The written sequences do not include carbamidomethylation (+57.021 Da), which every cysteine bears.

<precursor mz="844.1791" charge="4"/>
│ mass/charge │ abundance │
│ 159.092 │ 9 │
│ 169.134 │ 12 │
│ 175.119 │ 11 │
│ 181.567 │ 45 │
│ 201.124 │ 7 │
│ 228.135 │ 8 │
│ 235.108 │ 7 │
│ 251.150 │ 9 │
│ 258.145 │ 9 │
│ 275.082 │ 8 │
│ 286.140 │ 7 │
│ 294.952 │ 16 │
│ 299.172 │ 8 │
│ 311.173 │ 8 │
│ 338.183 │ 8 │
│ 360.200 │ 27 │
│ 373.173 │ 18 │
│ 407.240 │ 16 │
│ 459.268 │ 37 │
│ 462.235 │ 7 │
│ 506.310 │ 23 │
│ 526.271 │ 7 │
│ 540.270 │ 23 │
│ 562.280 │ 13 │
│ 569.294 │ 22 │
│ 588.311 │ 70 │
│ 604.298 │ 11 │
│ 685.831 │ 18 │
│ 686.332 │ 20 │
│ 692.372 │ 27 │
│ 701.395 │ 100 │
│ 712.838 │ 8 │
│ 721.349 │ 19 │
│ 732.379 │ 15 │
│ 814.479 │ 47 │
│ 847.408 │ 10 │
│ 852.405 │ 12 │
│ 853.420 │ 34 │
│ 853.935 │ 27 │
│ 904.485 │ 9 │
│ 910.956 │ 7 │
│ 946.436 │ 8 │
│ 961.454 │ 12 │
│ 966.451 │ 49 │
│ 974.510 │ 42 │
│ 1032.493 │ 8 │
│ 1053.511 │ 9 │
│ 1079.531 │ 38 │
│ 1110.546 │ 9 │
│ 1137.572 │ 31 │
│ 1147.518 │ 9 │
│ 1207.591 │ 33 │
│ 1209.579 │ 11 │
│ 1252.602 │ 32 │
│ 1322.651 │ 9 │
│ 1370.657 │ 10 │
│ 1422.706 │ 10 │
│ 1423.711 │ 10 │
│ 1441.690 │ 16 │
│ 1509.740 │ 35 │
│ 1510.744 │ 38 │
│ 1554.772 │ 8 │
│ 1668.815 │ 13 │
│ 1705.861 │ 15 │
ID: HLGVVGECNIQYALNPVSK[Acetyl]DYCIIEVNAR, probability 99%
Modified residues: acetylation on K19
Formula: C147H233N41O46S2
Calculated monoisotopic mass: 3372.6595 Da
Error: +8.2 ppm
Share of listed intensity explained: 77%
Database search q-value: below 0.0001
From protein: Multifunctional protein URA2 (URA2, P07259)
Precursor neutral mass: 3372.687 Da
Identified fragments: 175.119 is y1, 228.135 is int(NI), 235.108 is int(YA), 251.150 is b2, 258.145 is int(SK[Acetyl]), 275.082 is int(CN), 286.140 is int(K[Acetyl]D), 299.172 is int(ALN), 311.173 is int(NPV), 360.200 is y3, 373.173 is int(SK[Acetyl]D), 407.240 is b4, 459.268 is y4, 462.235 is int(YALN), 506.310 is b5, 540.270 is b10++, 569.294 is y9++, 588.311 is y5, 604.298 is b11++, 685.831 is b12++, 686.332 is b12++ 13C, 692.372 is b7, 701.395 is y6, 712.838 is b13-NH3++, 721.349 is b13++, 814.479 is y7, 852.405 is b8, 966.451 is b9, 974.510 is y8, 1079.531 is b10, 1110.546 is b20-NH3++, 1137.572 is y9, 1207.591 is b11, 1252.602 is y10, 1370.657 is b12, 1422.706 is y11, 1423.711 is y11 13C, 1441.690 is b13, 1509.740 is y12, 1510.744 is y12 13C, 1554.772 is b14, 1668.815 is b15, 1705.861 is y14

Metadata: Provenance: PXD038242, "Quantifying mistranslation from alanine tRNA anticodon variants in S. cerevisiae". Species: Saccharomyces cerevisiae. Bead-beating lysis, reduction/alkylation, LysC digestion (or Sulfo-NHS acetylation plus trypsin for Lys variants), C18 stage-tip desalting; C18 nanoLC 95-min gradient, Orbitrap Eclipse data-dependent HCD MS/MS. Sample details: material: cells; medium: medium lacking leucine and uracil. Protein digestion was performed with trypsin. Instrument: Orbitrap Eclipse; fragmentation: HCD.